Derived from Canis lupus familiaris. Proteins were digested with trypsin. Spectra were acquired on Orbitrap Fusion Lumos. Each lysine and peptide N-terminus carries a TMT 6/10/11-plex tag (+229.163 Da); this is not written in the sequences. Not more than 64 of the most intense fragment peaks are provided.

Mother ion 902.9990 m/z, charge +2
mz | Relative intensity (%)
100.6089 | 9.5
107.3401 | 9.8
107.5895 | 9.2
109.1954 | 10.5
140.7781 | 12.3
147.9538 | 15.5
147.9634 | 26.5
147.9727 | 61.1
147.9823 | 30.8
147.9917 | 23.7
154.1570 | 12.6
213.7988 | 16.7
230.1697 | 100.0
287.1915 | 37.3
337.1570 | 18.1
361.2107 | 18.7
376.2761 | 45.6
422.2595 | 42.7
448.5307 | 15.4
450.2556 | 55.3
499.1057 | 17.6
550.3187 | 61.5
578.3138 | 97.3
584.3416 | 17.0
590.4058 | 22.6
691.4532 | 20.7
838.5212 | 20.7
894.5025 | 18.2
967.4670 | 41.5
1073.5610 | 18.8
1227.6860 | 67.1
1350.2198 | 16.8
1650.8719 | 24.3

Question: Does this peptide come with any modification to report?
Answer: No, nothing to report.

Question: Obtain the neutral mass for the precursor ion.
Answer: Using (m/z − 1.00728) × 2, the mass is 1803.983 Da.

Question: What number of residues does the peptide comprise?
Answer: It has 11 residues.

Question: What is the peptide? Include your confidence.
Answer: GYQPYEFTTLK (prob. 99%)

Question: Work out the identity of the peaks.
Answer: whole tag 230.17 | b3 578.31 | y8 1227.69 | a3 550.32 | b2 450.26 | y1 376.28 | a2 422.26 | b6 967.47 | b1 287.19 | y3 590.41 | y5 838.52 | y4 691.45

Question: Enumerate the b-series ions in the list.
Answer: b1, b2, b3 and b6.

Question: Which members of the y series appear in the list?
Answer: y1, y3, y4, y5 and y8.